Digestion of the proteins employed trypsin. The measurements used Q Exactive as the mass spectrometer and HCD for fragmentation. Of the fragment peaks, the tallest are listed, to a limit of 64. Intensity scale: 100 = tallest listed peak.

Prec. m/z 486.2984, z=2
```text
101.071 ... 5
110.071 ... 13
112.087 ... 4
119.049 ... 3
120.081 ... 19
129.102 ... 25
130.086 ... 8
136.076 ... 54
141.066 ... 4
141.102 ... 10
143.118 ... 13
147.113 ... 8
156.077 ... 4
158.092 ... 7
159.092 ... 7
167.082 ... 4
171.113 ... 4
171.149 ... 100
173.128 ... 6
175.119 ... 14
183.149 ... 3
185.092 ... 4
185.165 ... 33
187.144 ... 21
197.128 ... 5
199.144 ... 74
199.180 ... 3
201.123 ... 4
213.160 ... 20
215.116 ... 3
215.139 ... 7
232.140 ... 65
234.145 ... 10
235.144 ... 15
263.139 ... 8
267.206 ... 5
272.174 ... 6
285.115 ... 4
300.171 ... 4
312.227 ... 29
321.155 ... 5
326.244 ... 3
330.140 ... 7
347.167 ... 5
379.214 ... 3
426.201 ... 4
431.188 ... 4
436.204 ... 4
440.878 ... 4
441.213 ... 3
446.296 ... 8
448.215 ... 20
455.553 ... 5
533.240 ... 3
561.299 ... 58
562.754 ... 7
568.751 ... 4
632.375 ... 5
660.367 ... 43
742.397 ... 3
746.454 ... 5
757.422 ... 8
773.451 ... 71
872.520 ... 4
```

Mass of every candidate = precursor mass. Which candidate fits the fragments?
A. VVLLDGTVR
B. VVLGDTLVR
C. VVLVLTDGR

C: VVLVLTDGR.

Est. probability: 99%
Interpreted peaks:
175.119	y1 +R
232.140	y2 +G
347.167	y3 +D
448.215	y4 +T
561.299	y5 +L
660.367	y6 +V
773.451	y7 +L
872.520	y8 +V
199.144	b2 +VV
312.227	b3 +L
158.092	y1-17
215.116	y2-17
330.140	y3-17
431.188	y4-17
171.149	a2
185.165	int(VL-28)
187.144	int(LT-28)
197.128	int(LT-18)
213.160	int(VL)
215.139	int(LT)
326.244	int(LVL)
112.087	imm(R-17)